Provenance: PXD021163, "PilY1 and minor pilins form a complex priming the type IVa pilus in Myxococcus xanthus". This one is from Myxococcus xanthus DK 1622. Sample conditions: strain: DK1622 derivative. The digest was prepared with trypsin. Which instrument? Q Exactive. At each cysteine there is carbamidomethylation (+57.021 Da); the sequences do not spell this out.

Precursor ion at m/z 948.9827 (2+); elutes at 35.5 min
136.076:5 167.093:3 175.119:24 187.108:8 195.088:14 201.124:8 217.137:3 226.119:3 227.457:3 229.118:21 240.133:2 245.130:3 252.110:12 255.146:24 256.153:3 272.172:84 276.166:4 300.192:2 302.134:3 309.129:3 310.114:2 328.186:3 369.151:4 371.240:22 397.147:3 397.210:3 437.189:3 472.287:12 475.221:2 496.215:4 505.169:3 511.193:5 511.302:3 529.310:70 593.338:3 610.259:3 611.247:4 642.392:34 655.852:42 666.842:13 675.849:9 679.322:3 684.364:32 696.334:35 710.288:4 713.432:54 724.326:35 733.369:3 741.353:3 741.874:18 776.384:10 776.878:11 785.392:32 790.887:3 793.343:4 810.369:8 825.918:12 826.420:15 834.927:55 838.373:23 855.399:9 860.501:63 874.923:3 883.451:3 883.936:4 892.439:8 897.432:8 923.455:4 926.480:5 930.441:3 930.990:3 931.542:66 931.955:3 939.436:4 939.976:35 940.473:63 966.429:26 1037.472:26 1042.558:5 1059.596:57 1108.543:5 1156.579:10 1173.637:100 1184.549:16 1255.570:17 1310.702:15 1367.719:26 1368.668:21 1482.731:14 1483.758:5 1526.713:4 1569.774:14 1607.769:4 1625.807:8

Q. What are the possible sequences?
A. LDVSDGHNQAFALGTVPR - 99%

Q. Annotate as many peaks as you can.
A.
ion	m/z
internal GH-CO	167.09
y1	175.12
internal VS	187.11
internal GH	195.09
a2	201.12
b2	229.12
internal HN	252.11
y2-NH3	255.15
y2	272.17
a3	300.19
internal DVS	302.13
internal GHN	309.13
internal DGH	310.11
b3	328.19
y3	371.24
internal SDGH	397.15
b4-H2O	397.21
internal GHNQ	437.19
y4	472.29
y5-H2O	511.30
y5	529.31
y6	642.39
y12²⁺	655.85
y13-NH3²⁺	675.85
y13²⁺	684.36
a7	696.33
y7	713.43
b7	724.33
y14-NH3²⁺	733.37
y14²⁺	741.87
y15-H2O²⁺	776.38
y15-NH3²⁺	776.88
y15²⁺	785.39
a8	810.37
y16-H2O²⁺	825.92
y16-NH3²⁺	826.42
y16²⁺	834.93
b8	838.37
y8	860.50
y17²⁺	892.44
y9	931.54
precursor-H2O²⁺	939.98
precursor-NH3²⁺	940.47
b9	966.43
b10	1037.47
y10-NH3	1042.56
y10	1059.60
y11	1173.64
b12	1255.57
y12	1310.70
y13	1367.72
b15	1526.71
y15	1569.77
b16-H2O	1607.77
b16	1625.81

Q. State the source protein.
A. PEGA domain-containing protein (MXAN_5743, Q1D0E3), residues 337 to 354.

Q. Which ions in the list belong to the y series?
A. y1, y2, y3, y4, y5, y6, y7, y8, y9, y10, y11, y12, y13, y14, y15, y16 and y17.